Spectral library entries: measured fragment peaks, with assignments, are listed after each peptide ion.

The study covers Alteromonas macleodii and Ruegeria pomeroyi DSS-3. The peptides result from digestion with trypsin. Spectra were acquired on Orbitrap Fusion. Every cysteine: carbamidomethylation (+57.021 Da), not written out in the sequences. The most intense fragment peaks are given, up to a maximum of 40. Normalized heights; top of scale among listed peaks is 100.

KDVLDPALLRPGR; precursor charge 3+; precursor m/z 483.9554
157.133 4 AL-CO internal
159.113 40
169.097 4 PA internal
175.119 6 y1
185.128 3 AL internal
187.107 21 DV-CO internal
215.102 5 DV internal
226.118 4 b2-H2O
227.102 5 b2-NH3
234.144 3
242.113 3
244.129 4 b2
249.159 5
277.155 5 b5-H2O^2
291.165 3
329.192 7 y3
370.208 3
388.218 36
431.767 4 y8-NH3^2
440.279 100 y8^2
478.281 3 precursor-NH3^3
478.614 3 precursor-NH3^3 M+1
497.794 5 y9^2
501.302 6
502.305 6
513.314 3
554.339 7 y10^2
581.353 3 y5-NH3
603.869 11 y11^2
661.381 16 y12^2
664.365 3
665.369 7
671.381 6
694.436 3 y6-NH3
723.452 3
777.444 3
778.448 13
784.467 4
862.527 3 y8-NH3
879.551 3 y8
Match confidence: confident